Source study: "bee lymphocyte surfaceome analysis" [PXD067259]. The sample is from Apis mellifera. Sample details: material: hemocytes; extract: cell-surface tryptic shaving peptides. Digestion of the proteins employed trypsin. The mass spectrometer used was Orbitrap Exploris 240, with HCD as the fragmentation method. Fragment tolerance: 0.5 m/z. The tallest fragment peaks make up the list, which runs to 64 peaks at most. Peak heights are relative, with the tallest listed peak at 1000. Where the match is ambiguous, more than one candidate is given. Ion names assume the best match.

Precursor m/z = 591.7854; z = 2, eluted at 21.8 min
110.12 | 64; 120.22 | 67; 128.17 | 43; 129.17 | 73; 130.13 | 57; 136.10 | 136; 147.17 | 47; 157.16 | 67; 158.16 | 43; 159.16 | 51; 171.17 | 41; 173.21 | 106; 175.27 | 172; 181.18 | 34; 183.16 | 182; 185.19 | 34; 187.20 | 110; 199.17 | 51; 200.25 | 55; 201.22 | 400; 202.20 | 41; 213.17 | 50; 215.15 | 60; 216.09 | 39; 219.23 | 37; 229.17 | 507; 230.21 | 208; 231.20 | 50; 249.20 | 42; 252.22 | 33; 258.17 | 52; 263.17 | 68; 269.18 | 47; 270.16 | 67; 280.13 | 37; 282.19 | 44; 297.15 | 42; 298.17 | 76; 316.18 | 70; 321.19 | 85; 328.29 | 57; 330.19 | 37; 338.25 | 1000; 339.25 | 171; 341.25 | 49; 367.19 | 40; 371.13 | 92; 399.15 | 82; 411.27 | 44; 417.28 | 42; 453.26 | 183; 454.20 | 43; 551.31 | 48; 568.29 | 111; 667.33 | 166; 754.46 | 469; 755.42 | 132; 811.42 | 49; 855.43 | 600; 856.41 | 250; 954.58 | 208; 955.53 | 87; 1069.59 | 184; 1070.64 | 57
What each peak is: imm Y at 136.10, y1-H2O at 157.16, y1 at 175.27, a2 at 201.22, b2 at 229.17, y2-NH3 at 321.19, b3 at 328.29, y2 at 338.25, b4-H2O at 411.27, y3 at 453.26, y3 iso1 at 454.20, y4-NH3 at 551.31, y4 at 568.29, y5 at 667.33, y6 at 754.46, y6 iso1 at 755.42, y7 at 855.43, y7 iso1 at 856.41, y8 at 954.58, y8 iso1 at 955.53, y9 at 1069.59, y9 iso1 at 1070.64
Top hit: LDVTSVDDYR
Match probability: 99%
PTMs: none; Theoretical neutral mass: 1181.5564 Da; Precursor mass error: -0.2 ppm; Explained intensity: 65%; Bond coverage: 9 of 9; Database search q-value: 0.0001; Protein match: T-complex protein 1 subunit epsilon (409825, A0A7M7R401); Protein's organism: Apis mellifera; Stretches of unproven order: none